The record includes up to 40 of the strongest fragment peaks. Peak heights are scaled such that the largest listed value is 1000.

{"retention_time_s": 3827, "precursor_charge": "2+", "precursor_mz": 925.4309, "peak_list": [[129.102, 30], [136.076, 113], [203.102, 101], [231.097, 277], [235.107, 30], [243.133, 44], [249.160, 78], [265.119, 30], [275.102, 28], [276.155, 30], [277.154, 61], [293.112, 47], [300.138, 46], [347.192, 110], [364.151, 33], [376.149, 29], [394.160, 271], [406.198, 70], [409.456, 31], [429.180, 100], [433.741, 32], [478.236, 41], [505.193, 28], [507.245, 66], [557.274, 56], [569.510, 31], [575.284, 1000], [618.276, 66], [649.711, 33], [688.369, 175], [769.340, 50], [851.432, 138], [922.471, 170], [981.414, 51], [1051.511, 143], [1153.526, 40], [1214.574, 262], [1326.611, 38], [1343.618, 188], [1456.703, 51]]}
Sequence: TEYLEYEAYIPMAEK
ID confidence: 99%
Could also be: none found
Mods: none
Calculated monoisotopic mass: 1848.8492 Da
Precursor mass error: -1.0 ppm
Intensity explained: 93%
Taxon: Staphylococcus aureus
Measured neutral mass: 1848.847 Da
Order not fixed by the main ion series: T1-E2, E14-K15
Peak identities: 276.155 y2 | 347.192 y3 | 478.236 y4 | 575.284 y5 | 688.369 y6 | 851.432 y7 | 922.471 y8 | 1051.511 y9 | 1214.574 y10 | 1343.618 y11 | 1456.703 y12 | 231.097 b2 | 394.160 b3 | 507.245 b4 | 129.102 y1-H2O | 557.274 y5-H2O | 376.149 b3-H2O | 618.276 b5-H2O | 981.414 b8-H2O | 203.102 a2 | 235.107 AY internal | 243.133 LE internal | 249.160 YL-CO internal | 265.119 EY-CO internal | 275.102 EY-H2O internal | 277.154 YL internal | 293.112 EY internal | 300.138 PMA internal | 364.151 YEA internal | 406.198 EYL internal | 429.180 PMAE internal | 136.076 Y immonium

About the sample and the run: The sample is from Staphylococcus aureus. Insoluble protein fraction digested with trypsin by microwave-assisted digestion (60°C, 30 min), dried, dissolved in 0.1% formic acid; nanoAcquity UPLC coupled to Q Exactive, HCD fragmentation. Sample conditions: extract: insoluble protein fraction, trypsin digest. Digestion of the proteins employed trypsin. MS instrument: Q Exactive.